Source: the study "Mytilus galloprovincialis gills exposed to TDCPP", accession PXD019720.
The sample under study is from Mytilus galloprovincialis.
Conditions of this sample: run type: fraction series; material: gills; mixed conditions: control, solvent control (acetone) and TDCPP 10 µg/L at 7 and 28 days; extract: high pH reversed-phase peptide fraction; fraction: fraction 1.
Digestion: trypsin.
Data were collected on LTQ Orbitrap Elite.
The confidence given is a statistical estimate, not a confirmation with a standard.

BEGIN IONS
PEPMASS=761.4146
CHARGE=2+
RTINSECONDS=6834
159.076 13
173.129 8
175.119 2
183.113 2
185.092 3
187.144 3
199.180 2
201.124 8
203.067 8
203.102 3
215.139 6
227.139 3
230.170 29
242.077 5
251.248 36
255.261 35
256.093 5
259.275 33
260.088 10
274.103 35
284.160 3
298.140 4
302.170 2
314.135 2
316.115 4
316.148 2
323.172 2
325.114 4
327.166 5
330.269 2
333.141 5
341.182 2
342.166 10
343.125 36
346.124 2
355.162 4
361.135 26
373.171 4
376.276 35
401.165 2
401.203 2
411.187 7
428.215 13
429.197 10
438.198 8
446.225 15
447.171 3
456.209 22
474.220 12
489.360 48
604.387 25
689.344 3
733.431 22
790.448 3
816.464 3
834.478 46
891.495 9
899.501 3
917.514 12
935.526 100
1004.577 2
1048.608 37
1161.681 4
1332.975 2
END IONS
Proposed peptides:
1. TGDSLITTEDLK[TMT6plex] (99%)
Molecular formula: C62[13C]4H113N14[15N]O25; Monoisotopic mass: 1520.8137 Da; Backbone bonds with an ion: 10 of 11; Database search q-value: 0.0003; Observed mass: 1520.815 Da
Marked peaks:
935.526,y6
489.360,y2
834.478,y5
1048.608,y7
343.125,b4-H2O
376.276,y1
274.103,b3
230.170,whole tag
361.135,b4
604.387,y3
733.431,y4
456.209,b5-H2O
446.225,a5
159.076,b2
917.514,y6-H2O
474.220,b5
260.088,int. GDS
173.129,int. SL-CO
203.067,int. DS
201.124,int. SL
215.139,int. IT
333.141,a4
256.093,b3-H2O
242.077,int. GDS-H2O
298.140,int. DSL-H2O
373.171,int. GDSL
447.171,int. TTED
203.102,int. TT
185.092,int. TT-H2O
816.464,y5-H2O
187.144,int. IT-CO
316.148,int. DSL
346.124,int. TED
183.113,int. SL-H2O